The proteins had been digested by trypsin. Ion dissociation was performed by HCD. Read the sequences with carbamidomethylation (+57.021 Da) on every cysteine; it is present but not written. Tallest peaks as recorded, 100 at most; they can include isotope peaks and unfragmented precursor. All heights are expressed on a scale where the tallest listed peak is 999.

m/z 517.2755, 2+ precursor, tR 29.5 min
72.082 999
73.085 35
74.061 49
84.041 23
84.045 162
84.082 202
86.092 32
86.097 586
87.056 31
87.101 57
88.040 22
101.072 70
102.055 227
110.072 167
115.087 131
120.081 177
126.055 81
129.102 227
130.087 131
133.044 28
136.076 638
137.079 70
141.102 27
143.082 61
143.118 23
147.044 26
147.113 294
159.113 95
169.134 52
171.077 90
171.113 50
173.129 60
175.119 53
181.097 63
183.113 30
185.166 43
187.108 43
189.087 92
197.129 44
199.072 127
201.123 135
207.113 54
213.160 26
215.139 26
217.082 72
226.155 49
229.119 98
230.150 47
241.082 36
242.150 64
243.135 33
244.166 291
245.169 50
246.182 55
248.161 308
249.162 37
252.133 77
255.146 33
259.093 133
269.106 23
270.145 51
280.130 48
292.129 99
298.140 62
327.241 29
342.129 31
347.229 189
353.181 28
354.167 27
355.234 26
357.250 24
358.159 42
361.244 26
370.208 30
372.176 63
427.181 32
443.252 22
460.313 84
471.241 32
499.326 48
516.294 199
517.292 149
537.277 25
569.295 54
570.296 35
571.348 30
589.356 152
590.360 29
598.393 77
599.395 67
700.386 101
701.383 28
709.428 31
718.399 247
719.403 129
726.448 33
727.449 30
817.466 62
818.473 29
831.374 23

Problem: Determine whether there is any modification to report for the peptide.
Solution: Nope.

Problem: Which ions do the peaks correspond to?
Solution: y1 (147.11) | y2 (248.16) | y3 (347.23) | y4 (460.31) | y5 (589.36) | y6 (718.40) | y7 (817.47) | b2 (217.08) | y1-H2O (129.10) | y1-NH3 (130.09) | y2-H2O (230.15) | y5-H2O (571.35) | y6-H2O (700.39) | b2-H2O (199.07) | b3-H2O (298.14) | b4-H2O (427.18) | a1 (102.06) | a2 (189.09) | int(SV-CO) (159.11) | int(VT-CO) (173.13) | int(VT-H2O) (183.11) | int(IV-CO) (185.17) | int(SV) (187.11) | int(VT) (201.12) | int(IV) (213.16) | int(EI-CO) (215.14) | int(VE) (229.12) | int(EE-H2O) (241.08) | int(EI) (243.14) | int(EE) (259.09) | int(EEI-H2O) (354.17) | int(VEE) (358.16) | int(EEI) (372.18) | int(EIVT) (443.25) | Imm-V (72.08) | Imm-T (74.06) | Imm-E-H2O (84.05) | Imm-K-NH3 (84.08) | Imm-L/I (86.10) | Imm-V iso1 (73.09) | Imm-L/I iso1 (87.10) | y2 iso1 (249.16) | y5 iso1 (590.36) | y6-H2O iso1 (701.38) | y6 iso1 (719.40) | y7 iso1 (818.47)

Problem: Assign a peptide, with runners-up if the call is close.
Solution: ESVEEIVTK [0.99]
Looks chimeric with: AAYQVAALPK, charge 2, m/z 516.30; its peaks: b2 (143.08) | y2 (244.17) | y3 (357.25) | y5 (499.33) | y6 (598.39) | y7 (726.45)